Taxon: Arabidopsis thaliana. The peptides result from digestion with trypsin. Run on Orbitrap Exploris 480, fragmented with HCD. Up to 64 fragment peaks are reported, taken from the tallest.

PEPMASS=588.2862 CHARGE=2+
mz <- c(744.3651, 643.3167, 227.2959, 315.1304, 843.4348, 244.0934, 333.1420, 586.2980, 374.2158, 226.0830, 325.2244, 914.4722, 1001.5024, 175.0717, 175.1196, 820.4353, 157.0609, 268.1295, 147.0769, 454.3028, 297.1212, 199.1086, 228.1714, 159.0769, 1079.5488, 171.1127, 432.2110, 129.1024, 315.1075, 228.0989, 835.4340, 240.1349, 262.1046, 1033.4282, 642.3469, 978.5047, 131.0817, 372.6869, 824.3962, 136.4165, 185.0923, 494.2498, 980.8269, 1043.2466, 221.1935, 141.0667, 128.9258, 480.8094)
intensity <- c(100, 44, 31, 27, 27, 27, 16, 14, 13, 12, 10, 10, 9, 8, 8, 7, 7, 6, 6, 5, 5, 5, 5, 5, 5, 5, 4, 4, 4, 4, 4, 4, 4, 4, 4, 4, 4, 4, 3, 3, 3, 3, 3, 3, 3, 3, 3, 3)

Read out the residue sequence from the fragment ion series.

The precursor at m/z 588.2862 with charge 2+ has a neutral mass of 1174.558 Da.

y ladder from the C-terminus, baseline water + proton = 19.018:
y1 175.1196: +156.1018 = R
y3 374.2158: +199.0962 = a gap (could be A + Q, in either order)
y5 586.2980: +212.0822 = a gap (could be D + P, in either order)
y6 643.3167: +57.0187 = G
y7 744.3651: +101.0484 = T
y8 843.4348: +99.0697 = V
y9 914.4722: +71.0374 = A
y10 1001.5024: +87.0302 = S
The whole peptide (MH+) lies 174.06 above the last y ion, matching a mass that would fit S + S

The b ions, taken from the N-terminus, build up from a proton (1.007):
b2 175.0717: +174.0644 = a mass that would fit S + S
b3 262.1046: +87.0329 = S
b4 333.1420: +71.0374 = A
b5 432.2110: +99.0690 = V

These steps get as far as [gap 174.0644]SAVTG[gap 212.0822][gap 199.0962]R, leaving the gaps open.

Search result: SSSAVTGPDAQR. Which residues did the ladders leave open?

174.0644: SS, 174.064 by calculation
212.0822: PD, 212.080 by calculation
199.0962: AQ, 199.096 by calculation
The whole peptide comes to 1174.558 Da, against 1174.558 measured.

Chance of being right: 0.99
Identified fragments:
131.0817 int(SA-CO)
141.0667 int(SA-H2O)
147.0769 a2
157.0609 b2-H2O
159.0769 int(SA)
171.1127 int(AV)
175.0717 b2
175.1196 y1
244.0934 b3-H2O
262.1046 b3
315.1304 b4-H2O
333.1420 b4
372.6869 y7^2
374.2158 y3
432.2110 b5
586.2980 y5
643.3167 y6
744.3651 y7
843.4348 y8
914.4722 y9
1001.5024 y10